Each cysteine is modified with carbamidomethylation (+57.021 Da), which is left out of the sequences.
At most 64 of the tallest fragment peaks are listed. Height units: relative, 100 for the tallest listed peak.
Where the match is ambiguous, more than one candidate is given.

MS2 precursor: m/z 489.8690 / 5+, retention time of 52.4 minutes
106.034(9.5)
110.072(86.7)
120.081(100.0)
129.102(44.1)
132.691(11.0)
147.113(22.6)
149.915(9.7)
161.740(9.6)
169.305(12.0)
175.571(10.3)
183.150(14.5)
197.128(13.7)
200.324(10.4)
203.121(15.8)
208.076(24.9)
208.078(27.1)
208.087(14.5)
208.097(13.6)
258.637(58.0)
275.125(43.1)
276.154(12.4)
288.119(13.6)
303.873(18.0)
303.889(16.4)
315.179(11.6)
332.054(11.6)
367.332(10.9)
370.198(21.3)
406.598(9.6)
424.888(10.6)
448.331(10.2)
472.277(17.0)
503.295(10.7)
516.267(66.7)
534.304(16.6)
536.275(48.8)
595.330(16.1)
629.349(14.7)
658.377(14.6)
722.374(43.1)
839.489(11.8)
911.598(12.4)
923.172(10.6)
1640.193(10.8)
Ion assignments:
- 147.113: y1+ +K
- 276.154: y2+ +E
- 536.275: y4+ +M[+15.9949]L
- 722.374: y6+ +SV
- 275.125: b2+ +HH
- 516.267: b4+ +LQ
- 258.637: b4++
- 629.349: b5+ +I
- 315.179: b5++
- 839.489: b7+ +PI
- 129.102: y1-H2O+
- 472.277: y4-CH4SO+
- 658.377: y6-CH4SO+
- 370.198: b3-H2O+
- 110.072: immonium H
- 120.081: immonium F
Putative peptide: HHLQIPIHFPKDFLSVM[+15.9949]LEK
Probability: 90%
Molecular formula: C115H177N29O28S
Precursor error: +1.9 ppm
Share of listed intensity explained: 62%
Protein: Glutathione S-transferase kappa 1 (GSTK1, Q9Y2Q3)
Location: 75-94
Taxon: Homo sapiens
Neutral mass: 2444.309 Da
Order taken from the database: L3-Q4, P6-I7, H8-L14, S15-V16, M17-L18

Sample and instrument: Species: Homo sapiens. The enzyme used for digestion was trypsin. Fragment spectra were generated by HCD and measured on Q Exactive.